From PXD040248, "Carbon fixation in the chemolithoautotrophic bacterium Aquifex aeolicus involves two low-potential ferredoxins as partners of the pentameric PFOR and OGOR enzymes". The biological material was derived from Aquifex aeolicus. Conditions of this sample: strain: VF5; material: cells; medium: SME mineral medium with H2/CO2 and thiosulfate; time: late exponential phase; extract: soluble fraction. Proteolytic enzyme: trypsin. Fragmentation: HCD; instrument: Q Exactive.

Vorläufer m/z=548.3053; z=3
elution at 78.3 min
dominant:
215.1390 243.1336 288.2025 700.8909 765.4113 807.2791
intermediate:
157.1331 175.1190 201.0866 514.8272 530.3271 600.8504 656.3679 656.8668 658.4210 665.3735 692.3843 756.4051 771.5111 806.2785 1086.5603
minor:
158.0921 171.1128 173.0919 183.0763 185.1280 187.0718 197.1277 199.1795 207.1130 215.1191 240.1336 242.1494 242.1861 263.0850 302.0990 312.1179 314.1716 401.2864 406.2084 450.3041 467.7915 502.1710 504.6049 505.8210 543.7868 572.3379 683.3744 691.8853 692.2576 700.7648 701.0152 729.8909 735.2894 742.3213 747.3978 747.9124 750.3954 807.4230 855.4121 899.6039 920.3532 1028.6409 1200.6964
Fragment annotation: y12 2+ = 700.8909, y13 2+ = 765.4113, y2 = 288.2025, a2 = 215.1390, b2 = 243.1336, y10 2+ = 600.8504, y13-H2O 2+ = 756.4051, y11 2+ = 665.3735, y1 = 175.1190, y8 2+ = 514.8272, y6 = 771.5111, y5 = 658.4210, y4 = 530.3271, y11-NH3 2+ = 656.8668, y11-H2O 2+ = 656.3679, int. EA = 201.0866, y12-NH3 2+ = 692.3843, y12-H2O 2+ = 691.8853, y7 = 899.6039, y3 = 401.2864, y10 = 1200.6964, int. EA-CO = 173.0919, y1-NH3 = 158.0921, b3 = 314.1716, int. KL = 242.1861, y8 = 1028.6409, y8-H2O 2+ = 505.8210, y9 2+ = 572.3379, int. EA-H2O = 183.0763, y7 2+ = 450.3041, int. EGD = 302.0990, int. EG = 187.0718
First choice: IEAEGDEKLKELIR
ID confidence: secure, 99%
Formula: C71H123N19O25; Precursor error: +0.2 ppm; Share of listed intensity explained: 77%; Cleavages seen: 13 of 13; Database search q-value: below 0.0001; Protein: Small ribosomal subunit protein uS19 (rpsS, O66435); Precursor neutral mass: 1641.894 Da